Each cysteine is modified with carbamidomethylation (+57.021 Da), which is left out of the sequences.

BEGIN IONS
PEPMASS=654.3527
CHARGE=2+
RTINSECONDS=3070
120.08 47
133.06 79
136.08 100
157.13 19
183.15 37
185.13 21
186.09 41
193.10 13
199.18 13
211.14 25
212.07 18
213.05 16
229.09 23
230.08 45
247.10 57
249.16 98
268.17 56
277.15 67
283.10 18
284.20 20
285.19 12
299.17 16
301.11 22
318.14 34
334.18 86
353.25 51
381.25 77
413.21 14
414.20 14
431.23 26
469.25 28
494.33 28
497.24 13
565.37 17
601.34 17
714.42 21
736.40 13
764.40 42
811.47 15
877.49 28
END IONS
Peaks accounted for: 133.06 (y(1) +N), 247.10 (y(2) +N), 318.14 (y(3) +A), 431.23 (y(4) +I), 601.34 (y(6) +GI), 811.47 (y(8) +PI), 277.15 (b(2) +LY), 334.18 (b(3) +G), 497.24 (b(4) +Y), 764.40 (b(7) +PIG), 877.49 (b(8) +I), 229.09 (y(2)-H2O), 230.08 (y(2)-NH3), 301.11 (y(3)-NH3), 413.21 (y(4)-H2O), 414.20 (y(4)-NH3), 249.16 (a(2)), 469.25 (a(4)), 736.40 (a(7)), 157.13 (int IA-CO), 183.15 (int PI-CO), 185.13 (int IA), 186.09 (int AN), 211.14 (int PI), 268.17 (int PIG), 284.20 (int IGI), 299.17 (int IAN), 381.25 (int PIGI), 494.33 (int PIGII), 565.37 (int PIGIIA), 136.08 (Y immonium)
Match: LYGYPIGIIANN
Probability correct: 99%
PTMs: none; Molecular formula: C62H94N14O17; Monoisotopic mass: 1306.6921 Da; Precursor mass error: -1.0 ppm; Cleavages seen: 9 of 11; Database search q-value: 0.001; Protein: Propionyl CoA carboxylase beta subunit (lpg1827, Q5ZUH1); Residues: 334-345; Protein's organism: Legionella pneumophila; Order not fixed by the main ion series: L1-Y2, P5-I6

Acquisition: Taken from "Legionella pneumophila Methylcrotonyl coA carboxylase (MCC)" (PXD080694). Organisms in this study: Legionella pneumophila subsp. pneumophila and Legionella pneumophila subsp. pneumophila str. Philadelphia 1. Sample details: strain: Philadelphia 1 (ATCC 33152); extract: StrepXT affinity purification, SDS-PAGE gel band. Peptides were produced with trypsin as the protease. What were the spectra measured on? Orbitrap Exploris 240.